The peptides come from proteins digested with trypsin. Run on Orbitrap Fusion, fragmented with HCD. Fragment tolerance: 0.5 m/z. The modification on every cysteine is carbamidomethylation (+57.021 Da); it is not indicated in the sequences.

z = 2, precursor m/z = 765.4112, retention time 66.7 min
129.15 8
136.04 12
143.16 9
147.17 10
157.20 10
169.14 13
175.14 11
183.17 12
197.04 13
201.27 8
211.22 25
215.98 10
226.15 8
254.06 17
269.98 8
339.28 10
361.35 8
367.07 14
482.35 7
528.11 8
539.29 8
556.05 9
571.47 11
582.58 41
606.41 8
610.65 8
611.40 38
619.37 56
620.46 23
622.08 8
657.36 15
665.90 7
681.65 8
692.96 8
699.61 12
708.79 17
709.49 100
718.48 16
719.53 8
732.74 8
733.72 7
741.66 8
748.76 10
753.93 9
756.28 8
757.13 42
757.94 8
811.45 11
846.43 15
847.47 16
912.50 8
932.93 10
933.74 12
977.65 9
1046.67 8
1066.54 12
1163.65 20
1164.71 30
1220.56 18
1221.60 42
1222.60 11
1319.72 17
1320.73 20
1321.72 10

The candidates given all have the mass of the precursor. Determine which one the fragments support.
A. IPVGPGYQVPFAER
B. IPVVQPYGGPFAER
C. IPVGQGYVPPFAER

IPVGPGYQVPFAER, listed as A. How many b and y ions match? 13 for A, 9 for B and 10 for C.

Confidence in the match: firm, 99%
Assigned peaks:
ion	m/z
imm Y	136.04
y1-H2O	157.20
y1	175.14
a2	183.17
b2	211.22
a4	339.28
y10++	582.58
y5	619.37
y5 iso1	620.46
y6	718.48
y6 iso1	719.53
precursor-H2O++	756.28
y7	846.43
y9	1066.54
y10	1163.65
y11	1220.56
y12	1319.72